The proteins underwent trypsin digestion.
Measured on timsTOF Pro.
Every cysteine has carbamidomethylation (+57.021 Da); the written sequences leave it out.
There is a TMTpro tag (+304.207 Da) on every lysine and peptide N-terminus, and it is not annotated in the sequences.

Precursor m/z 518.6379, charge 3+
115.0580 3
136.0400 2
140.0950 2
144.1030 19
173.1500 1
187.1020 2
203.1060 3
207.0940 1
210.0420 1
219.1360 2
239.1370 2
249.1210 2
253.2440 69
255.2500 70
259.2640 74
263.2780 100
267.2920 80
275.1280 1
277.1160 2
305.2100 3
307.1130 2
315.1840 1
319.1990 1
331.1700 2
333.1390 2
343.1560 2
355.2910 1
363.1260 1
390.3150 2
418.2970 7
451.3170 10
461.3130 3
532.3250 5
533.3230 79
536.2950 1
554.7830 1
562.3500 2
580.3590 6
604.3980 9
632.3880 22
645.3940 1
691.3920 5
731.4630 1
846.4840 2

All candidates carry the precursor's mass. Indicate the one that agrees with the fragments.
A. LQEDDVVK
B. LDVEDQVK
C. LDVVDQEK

LDVVDQEK, candidate C.

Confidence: 99%
What each peak is: 451.3170 y(1), 580.3590 y(2), 418.2970 b(1), 533.3230 b(2), 632.3880 b(3), 731.4630 b(4), 846.4840 b(5), 562.3500 y(2)-18, 691.3920 y(3)-17, 604.3980 a(3), 305.2100 cleaved tag